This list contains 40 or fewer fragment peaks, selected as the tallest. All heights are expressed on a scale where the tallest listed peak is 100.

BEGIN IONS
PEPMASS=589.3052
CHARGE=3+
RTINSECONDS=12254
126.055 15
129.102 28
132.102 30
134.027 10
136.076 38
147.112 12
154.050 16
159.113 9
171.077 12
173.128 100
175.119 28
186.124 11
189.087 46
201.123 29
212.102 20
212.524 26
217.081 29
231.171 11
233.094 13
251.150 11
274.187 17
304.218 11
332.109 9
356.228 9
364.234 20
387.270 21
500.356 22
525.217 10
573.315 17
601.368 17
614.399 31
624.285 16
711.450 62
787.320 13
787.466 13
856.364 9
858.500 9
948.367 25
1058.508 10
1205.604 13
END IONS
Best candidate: SEDYGKDLASVNNLLK
Assignment confidence: 0.90
Modified residues: none; Precursor error: +2.5 ppm; Share of listed intensity explained: 24%; Bonds covered: 6 of 15; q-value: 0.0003; Neutral mass: 1764.894 Da; Order not shown by the fragments: S1-E2, Y4-L8, S10-V11, N12-L15
Peak assignments: 129.102 (y(1)-H2O); 136.076 (imm(Y)); 147.112 (y(1)); 189.087 (a(2)); 217.081 (b(2)); 332.109 (b(3)); 601.368 (y(5)); 787.466 (y(7)); 858.500 (y(8))

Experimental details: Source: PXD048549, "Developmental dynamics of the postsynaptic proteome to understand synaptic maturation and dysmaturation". The study covers Callithrix jacchus and Mus musculus. Experimental condition: health: normal; time: adult; extract: postsynaptic density fraction. The digestion used trypsin. Spectra were acquired by HCD fragmentation; the instrument was Q Exactive HF-X.